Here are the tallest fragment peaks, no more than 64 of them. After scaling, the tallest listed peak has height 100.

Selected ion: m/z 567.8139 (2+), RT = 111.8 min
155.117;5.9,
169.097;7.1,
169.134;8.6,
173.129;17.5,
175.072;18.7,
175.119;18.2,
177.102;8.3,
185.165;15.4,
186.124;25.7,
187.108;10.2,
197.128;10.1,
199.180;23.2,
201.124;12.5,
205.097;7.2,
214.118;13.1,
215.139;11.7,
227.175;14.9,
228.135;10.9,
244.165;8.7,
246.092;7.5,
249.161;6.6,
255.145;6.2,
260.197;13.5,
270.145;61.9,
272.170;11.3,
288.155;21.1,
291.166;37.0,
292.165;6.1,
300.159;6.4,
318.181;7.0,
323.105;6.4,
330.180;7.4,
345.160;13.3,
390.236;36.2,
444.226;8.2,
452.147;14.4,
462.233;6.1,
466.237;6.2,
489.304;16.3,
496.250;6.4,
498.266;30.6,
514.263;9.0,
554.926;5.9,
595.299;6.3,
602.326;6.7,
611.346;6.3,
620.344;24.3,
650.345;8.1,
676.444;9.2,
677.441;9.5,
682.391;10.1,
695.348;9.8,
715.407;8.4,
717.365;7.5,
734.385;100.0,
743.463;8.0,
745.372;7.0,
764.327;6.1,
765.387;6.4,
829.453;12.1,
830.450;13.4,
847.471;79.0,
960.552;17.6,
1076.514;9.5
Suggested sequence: SSLLNMVVGSK
Confidence: very strong
Monoisotopic mass: 1133.6114 Da | Matched intensity: 58% | Bonds covered: 7 of 10 | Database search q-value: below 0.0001 | Neutral mass: 1133.613 Da
Peak assignments:
155.117;5.9 [unknown],
169.097;7.1 [unknown],
169.134;8.6 [unknown],
173.129;17.5 [internal-SL-CO],
175.072;18.7 [b2+],
175.119;18.2 [unknown],
177.102;8.3 [unknown],
185.165;15.4 [unknown],
186.124;25.7 [unknown],
187.108;10.2 [unknown],
197.128;10.1 [unknown],
199.180;23.2 [internal-LL-CO],
201.124;12.5 [internal-SL],
205.097;7.2 [unknown],
214.118;13.1 [unknown],
215.139;11.7 [unknown],
227.175;14.9 [internal-LL],
228.135;10.9 [internal-LN],
244.165;8.7 [unknown],
246.092;7.5 [internal-NM],
249.161;6.6 [unknown],
255.145;6.2 [unknown],
260.197;13.5 [unknown],
270.145;61.9 [b3-H2O+],
272.170;11.3 [unknown],
288.155;21.1 [b3+],
291.166;37.0 [y3+],
292.165;6.1 [unknown],
300.159;6.4 [unknown],
318.181;7.0 [unknown],
323.105;6.4 [unknown],
330.180;7.4 [unknown],
345.160;13.3 [internal-NMV],
390.236;36.2 [y4+],
444.226;8.2 [internal-NMVV],
452.147;14.4 [unknown],
462.233;6.1 [unknown],
466.237;6.2 [unknown],
489.304;16.3 [y5+],
496.250;6.4 [unknown],
498.266;30.6 [unknown],
514.263;9.0 [unknown],
554.926;5.9 [unknown],
595.299;6.3 [unknown],
602.326;6.7 [y6-H2O+],
611.346;6.3 [unknown],
620.344;24.3 [y6+],
650.345;8.1 [unknown],
676.444;9.2 [unknown],
677.441;9.5 [unknown],
682.391;10.1 [unknown],
695.348;9.8 [unknown],
715.407;8.4 [unknown],
717.365;7.5 [y7-NH3+],
734.385;100.0 [y7+],
743.463;8.0 [unknown],
745.372;7.0 [unknown],
764.327;6.1 [unknown],
765.387;6.4 [unknown],
829.453;12.1 [y8-H2O+],
830.450;13.4 [y8-NH3+],
847.471;79.0 [y8+],
960.552;17.6 [y9+],
1076.514;9.5 [unknown]

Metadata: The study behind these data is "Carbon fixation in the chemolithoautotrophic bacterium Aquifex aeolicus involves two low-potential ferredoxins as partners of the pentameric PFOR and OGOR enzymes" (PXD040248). This sample is of Aquifex aeolicus origin. Cells lysed, total soluble and membrane proteins solubilised in 5% SDS, trypsin digested on S-Trap micro columns; nano-LC C18 (EASY-spray) on Q Exactive Plus, top-10 data-dependent acquisition, Proteome Discoverer/Sequest search. Conditions of this sample: strain: VF5; material: cells; medium: SME mineral medium with thiosulfate under H2/CO2; time: late exponential phase; extract: total protein extract (5% SDS), S-Trap digestion. The peptides come from proteins digested with trypsin. The spectra were recorded with HCD fragmentation.